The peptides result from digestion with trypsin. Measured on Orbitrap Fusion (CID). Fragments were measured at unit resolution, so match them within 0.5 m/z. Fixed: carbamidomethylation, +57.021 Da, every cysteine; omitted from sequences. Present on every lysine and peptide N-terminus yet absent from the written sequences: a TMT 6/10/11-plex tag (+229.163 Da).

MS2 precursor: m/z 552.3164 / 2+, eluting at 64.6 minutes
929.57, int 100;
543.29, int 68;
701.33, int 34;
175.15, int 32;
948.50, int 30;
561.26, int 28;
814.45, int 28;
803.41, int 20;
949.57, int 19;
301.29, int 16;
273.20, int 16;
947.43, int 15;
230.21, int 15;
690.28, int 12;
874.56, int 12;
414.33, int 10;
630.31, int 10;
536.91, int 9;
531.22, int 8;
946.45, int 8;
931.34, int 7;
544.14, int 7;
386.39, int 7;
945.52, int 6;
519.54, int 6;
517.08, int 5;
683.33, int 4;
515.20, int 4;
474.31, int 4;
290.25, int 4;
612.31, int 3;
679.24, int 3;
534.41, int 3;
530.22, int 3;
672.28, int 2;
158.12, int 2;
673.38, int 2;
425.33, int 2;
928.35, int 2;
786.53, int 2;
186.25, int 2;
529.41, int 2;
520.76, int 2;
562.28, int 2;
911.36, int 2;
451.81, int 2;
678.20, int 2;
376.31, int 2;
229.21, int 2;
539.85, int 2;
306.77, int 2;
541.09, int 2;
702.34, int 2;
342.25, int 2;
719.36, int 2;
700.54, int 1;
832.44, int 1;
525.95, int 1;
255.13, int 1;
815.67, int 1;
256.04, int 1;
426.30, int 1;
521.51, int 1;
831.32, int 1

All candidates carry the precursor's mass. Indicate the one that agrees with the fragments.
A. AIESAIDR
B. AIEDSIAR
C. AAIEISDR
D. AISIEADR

AIESAIDR, labeled A. Matching the b and y ions to the spectrum gives 13 for A, 8 for B, 6 for C and 8 for D.

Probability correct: 0.99
Identified fragments: y1-NH3 (158.12) | y1 (175.15) | a1 (273.20) | y2 (290.25) | b1 (301.29) | a2 (386.39) | b2 (414.33) | y4 (474.31) | a3 (515.20) | y5 (561.26) | y5 isotope (562.28) | b4-H2O (612.31) | b4 (630.31) | y6-H2O (672.28) | b5-H2O (683.33) | y6 (690.28) | b5 (701.33) | b5 isotope (702.34) | y7 (803.41) | b6 (814.45) | b7 (929.57)